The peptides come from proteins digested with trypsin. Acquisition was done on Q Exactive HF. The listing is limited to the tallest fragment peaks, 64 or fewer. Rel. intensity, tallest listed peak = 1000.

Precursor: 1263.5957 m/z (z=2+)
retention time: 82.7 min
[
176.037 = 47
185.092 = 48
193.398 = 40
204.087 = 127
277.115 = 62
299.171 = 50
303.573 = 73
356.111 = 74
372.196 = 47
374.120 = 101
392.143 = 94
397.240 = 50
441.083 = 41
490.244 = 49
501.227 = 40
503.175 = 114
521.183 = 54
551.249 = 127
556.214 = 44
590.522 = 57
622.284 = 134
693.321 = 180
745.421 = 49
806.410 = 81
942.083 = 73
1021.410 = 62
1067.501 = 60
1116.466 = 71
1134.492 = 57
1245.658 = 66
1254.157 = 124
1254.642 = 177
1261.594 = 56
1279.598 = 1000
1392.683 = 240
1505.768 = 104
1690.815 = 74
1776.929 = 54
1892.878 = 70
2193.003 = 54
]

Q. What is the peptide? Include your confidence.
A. EDEFLSDGQLLPDNFIAAC[Propionamide]TEK (confidence 90%)

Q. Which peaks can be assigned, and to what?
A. [(277.115, "internal EF"), (299.171, "internal GQL"), (356.111, "b(3)-18"), (374.120, "b(3)"), (392.143, "internal DEF"), (503.175, "b(4)-18"), (521.183, "b(4)"), (551.249, "y(4)"), (622.284, "y(5)"), (693.321, "y(6)"), (806.410, "y(7)"), (1021.410, "b(9)"), (1067.501, "y(9)"), (1116.466, "b(10)-18"), (1134.492, "b(10)"), (1261.594, "y(11)-18"), (1279.598, "y(11)"), (1392.683, "y(12)"), (1505.768, "y(13)"), (1690.815, "y(15)"), (1892.878, "y(17)")]

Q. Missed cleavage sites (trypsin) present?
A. There are none.

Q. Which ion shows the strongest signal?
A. That's y(11) at m/z 1279.598, in other words the last 11 residues (PDNFIAACTEK), charge 1+.